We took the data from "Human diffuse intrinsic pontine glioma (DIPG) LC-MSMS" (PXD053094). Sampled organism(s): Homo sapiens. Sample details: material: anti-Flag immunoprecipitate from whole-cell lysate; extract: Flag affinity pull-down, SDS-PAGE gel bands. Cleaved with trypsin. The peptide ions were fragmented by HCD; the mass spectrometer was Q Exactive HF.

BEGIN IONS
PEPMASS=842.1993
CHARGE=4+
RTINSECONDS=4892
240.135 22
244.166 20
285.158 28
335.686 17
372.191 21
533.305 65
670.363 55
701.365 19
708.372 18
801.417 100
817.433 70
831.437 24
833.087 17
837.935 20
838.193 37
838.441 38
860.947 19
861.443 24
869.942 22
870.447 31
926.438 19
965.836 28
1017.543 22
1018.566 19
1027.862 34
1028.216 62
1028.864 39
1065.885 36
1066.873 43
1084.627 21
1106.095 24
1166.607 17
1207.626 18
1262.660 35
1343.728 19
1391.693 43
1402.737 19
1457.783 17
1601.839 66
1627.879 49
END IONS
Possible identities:
1) (cam)-LNSVQSSERPLFLVHPIEGSTTVFHSLASR: very low
Fragment matches: 285.158 -> b2 | 335.686 -> y6²⁺ | 372.191 -> b3 | 533.305 -> y5 | 670.363 -> y6 | 708.372 -> b12²⁺ | 801.417 -> y15²⁺ | 817.433 -> y7 | 837.935 -> parent-NH3⁴⁺ | 860.947 -> y16-H2O²⁺ | 861.443 -> y16-NH3²⁺ | 869.942 -> y16²⁺ | 870.447 -> y16²⁺ iso1 | 965.836 -> y26³⁺ | 1017.543 -> y9 | 1027.862 -> y28³⁺ | 1065.885 -> y29³⁺ | 1106.095 -> y20²⁺ | 1166.607 -> b21-NH3²⁺ | 1262.660 -> y12 | 1391.693 -> y13 | 1601.839 -> y15 | 1627.879 -> b14